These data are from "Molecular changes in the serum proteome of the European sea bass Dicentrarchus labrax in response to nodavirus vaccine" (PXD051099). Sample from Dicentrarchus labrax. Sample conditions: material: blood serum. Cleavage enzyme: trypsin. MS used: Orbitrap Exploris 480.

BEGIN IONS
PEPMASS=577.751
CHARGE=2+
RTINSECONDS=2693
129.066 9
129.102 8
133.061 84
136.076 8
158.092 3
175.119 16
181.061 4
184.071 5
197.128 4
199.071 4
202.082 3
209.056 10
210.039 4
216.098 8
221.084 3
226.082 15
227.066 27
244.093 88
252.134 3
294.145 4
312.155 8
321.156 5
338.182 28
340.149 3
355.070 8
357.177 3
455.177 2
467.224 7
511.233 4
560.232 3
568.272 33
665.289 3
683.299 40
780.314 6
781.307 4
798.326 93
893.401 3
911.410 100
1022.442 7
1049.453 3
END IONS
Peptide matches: {"DQLDDTEYR": "99%"}
Modifications: none; Formula: C47H71N13O21; Theoretical neutral mass: 1153.4887 Da; Matched intensity: 75%; Bond coverage: 7 of 8; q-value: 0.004; Protein: Apolipoprotein A-I (LOC127362115, A0A8P4GDQ8); Measured neutral mass: 1153.487 Da
Interpreted peaks: immonium Y at 136.076, y1-NH3 at 158.092, y1 at 175.119, a2 at 216.098, b2-H2O at 226.082, b2-NH3 at 227.066, b2 at 244.093, y2-NH3 at 321.156, y2 at 338.182, b3-NH3 at 340.149, b3 at 357.177, b4-NH3 at 455.177, y3 at 467.224, y8-H2O++ at 511.233, y4 at 568.272, y5-H2O at 665.289, y5 at 683.299, y6-H2O at 780.314, y6 at 798.326, y7-H2O at 893.401, y7 at 911.410, y8-NH3 at 1022.442